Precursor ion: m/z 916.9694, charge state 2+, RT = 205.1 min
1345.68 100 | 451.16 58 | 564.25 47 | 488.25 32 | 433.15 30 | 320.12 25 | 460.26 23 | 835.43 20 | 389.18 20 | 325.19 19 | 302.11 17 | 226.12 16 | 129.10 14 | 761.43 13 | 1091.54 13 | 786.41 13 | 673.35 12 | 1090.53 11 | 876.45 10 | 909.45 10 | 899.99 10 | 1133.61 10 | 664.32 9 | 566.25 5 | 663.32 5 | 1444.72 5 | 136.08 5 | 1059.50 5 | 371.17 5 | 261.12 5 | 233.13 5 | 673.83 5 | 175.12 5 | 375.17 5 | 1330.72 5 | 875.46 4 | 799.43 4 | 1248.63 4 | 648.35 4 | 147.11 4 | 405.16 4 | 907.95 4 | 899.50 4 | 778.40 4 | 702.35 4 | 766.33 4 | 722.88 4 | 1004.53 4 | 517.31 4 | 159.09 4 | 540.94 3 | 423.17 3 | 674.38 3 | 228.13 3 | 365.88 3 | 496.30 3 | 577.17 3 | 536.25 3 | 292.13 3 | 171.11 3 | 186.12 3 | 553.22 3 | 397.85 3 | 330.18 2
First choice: YPQVPDEKDLMTQLR, 99%
Mods: none | Share of listed intensity explained: 45% | Bond coverage: 11 of 14 | Precursor neutral mass: 1831.924 Da
Fragment matches: 136.08 [Imm-Y], 175.12 [y1], 233.13 [a2], 261.12 [b2], 325.19 [PQV internal], 371.17 [b3-H2O], 389.18 [b3], 460.26 [a4], 488.25 [b4], 517.31 [y4], 648.35 [y5], 673.35 [y11++], 722.88 [y12++], 761.43 [y6], 778.40 [y13-NH3++], 835.43 [y14++], 876.45 [y7], 907.95 [parent-H2O++], 1133.61 [y9], 1248.63 [y10], 1345.68 [y11], 1444.72 [y12]

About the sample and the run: organism=Homo sapiens. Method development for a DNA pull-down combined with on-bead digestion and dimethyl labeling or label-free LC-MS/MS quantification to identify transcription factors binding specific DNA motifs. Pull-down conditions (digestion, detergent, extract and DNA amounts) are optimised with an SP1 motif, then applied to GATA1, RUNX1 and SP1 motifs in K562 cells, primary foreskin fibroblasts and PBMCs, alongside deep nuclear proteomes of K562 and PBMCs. The proteins were cleaved with trypsin. Tandem mass spectra were obtained by HCD.